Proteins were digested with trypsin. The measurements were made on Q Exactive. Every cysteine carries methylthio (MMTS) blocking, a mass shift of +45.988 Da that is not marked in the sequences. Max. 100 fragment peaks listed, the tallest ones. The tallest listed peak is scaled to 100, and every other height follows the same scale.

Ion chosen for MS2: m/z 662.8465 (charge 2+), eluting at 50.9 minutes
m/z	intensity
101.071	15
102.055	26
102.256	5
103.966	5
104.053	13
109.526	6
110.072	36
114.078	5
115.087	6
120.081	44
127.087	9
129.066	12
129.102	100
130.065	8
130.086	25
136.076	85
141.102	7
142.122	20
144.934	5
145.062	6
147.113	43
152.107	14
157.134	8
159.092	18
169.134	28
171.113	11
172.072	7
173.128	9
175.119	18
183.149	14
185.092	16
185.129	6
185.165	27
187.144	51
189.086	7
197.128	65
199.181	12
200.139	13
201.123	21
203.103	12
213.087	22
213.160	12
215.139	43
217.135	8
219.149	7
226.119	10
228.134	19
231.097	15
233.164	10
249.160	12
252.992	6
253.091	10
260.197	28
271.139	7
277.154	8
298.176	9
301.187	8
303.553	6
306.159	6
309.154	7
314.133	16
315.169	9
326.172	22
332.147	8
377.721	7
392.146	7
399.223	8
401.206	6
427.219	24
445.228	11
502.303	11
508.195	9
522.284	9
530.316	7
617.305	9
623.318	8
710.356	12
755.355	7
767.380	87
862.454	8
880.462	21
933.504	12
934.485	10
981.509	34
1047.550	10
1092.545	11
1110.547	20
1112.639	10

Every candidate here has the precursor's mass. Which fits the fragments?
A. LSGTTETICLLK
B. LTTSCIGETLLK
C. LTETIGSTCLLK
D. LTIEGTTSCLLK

Candidate C. Count of matched b and y ions: 4 for A, 4 for B, 9 for C and 6 for D.

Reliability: 0.99
Peak identities: 129.10 = y1-H2O+ | 767.38 = y7+ | 197.13 = b2-H2O+ | 187.14 = a2+ | 215.14 = b2+ | 147.11 = y1+ | 981.51 = y9+ | 260.20 = y2+ | 102.06 = immonium E | 130.09 = y1-NH3+ | 427.22 = b4-H2O+ | 326.17 = b3-H2O+ | 880.46 = y8+ | 1110.55 = y10+ | 314.13 = int TET-H2O | 710.36 = y6+ | 445.23 = b4+ | 1092.55 = y10-H2O+ | 862.45 = y8-H2O+ | 332.15 = int TET | 401.21 = int ETIG